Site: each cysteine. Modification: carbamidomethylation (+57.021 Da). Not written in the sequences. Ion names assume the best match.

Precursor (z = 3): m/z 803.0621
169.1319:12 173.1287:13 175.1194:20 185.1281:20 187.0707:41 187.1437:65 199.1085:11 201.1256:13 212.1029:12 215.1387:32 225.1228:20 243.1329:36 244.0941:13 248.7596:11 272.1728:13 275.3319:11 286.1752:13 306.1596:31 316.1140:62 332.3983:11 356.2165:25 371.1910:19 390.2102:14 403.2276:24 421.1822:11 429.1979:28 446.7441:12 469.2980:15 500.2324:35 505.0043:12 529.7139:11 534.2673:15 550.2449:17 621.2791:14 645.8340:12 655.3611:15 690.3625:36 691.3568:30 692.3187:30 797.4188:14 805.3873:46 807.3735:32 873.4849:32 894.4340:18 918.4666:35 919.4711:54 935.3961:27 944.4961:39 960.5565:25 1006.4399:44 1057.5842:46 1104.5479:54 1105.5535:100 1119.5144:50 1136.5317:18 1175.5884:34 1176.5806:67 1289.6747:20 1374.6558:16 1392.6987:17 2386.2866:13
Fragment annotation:
- 175.1194: y1
- 390.2102: y3
- 550.2449: y4
- 621.2791: y5
- 692.3187: y6
- 935.3961: y8
- 1006.4399: y9
- 1119.5144: y10
- 243.1329: b2
- 371.1910: b3
- 1104.5479: b9
- 1175.5884: b10
- 225.1228: b2-H2O
- 215.1387: a2
Proposed sequence: IEQLFEVMNAILAQDAACSQR [very strong, 99%]
Modified residues: only the fixed ones; Molecular formula: C102H167N29O34S2; Monoisotopic mass: 2406.1672 Da; Share of listed intensity explained: 25%; Bond coverage: 12 of 20; Observed mass: 2406.164 Da; Stretches of unproven order: I1-E2, L4-N9, Q14-D15, S19-Q20

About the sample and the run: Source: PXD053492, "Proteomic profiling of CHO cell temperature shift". Sample source (organism): Cricetulus griseus. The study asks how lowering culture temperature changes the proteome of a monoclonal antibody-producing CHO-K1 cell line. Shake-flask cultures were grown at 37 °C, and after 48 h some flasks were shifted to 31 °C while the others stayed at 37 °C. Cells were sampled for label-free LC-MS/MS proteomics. Sample conditions: strain: CHO-K1 (monoclonal antibody producing); material: cells; medium: SFM-II; treatment: temperature shift to 31 °C. Digestion: trypsin. Precursors were fragmented using HCD; instrument: Orbitrap Eclipse.